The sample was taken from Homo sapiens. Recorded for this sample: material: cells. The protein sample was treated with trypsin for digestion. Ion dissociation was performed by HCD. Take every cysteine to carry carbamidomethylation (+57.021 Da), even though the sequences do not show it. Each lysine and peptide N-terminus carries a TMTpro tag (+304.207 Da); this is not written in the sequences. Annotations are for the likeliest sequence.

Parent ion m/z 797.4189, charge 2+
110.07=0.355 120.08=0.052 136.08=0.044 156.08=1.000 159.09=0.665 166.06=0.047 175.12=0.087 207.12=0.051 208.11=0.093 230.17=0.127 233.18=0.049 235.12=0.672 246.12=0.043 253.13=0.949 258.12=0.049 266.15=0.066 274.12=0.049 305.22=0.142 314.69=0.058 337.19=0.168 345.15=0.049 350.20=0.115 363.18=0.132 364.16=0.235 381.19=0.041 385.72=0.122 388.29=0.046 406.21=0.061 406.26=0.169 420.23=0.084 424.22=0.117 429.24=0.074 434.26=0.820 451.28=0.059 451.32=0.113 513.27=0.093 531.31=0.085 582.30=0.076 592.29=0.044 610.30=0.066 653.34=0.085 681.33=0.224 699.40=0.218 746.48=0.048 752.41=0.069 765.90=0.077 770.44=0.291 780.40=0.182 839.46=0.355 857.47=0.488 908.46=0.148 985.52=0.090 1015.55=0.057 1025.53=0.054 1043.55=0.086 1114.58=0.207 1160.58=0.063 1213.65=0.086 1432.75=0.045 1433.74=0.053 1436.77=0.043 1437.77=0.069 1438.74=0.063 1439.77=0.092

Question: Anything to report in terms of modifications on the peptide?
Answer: Negative.

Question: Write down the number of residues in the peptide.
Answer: Peptide length = 12 residues.

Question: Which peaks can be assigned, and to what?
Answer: 110.07 [imm(H)] | 156.08 [y1] | 159.09 [imm(W)] | 235.12 [y2-H2O] | 246.12 [internal SW-CO] | 253.13 [y2] | 258.12 [internal WA] | 266.15 [internal PPA] | 274.12 [internal SW] | 305.22 [intact tag] | 337.19 [internal PPAA] | 345.15 [internal ASW] | 363.18 [y3-H2O] | 364.16 [y3-NH3] | 381.19 [y3] | 406.26 [a1] | 424.22 [internal PPAAS] | 434.26 [b1] | 531.31 [b2] | 610.30 [internal PPAASW] | 699.40 [b4] | 770.44 [b5] | 839.46 [b6-H2O] | 857.47 [b6] | 1015.55 [a7] | 1025.53 [b7-H2O] | 1043.55 [b7] | 1114.58 [b8] | 1160.58 [y11] | 1213.65 [b9]

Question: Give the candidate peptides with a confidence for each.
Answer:
  EPPAASWAVQPH	99%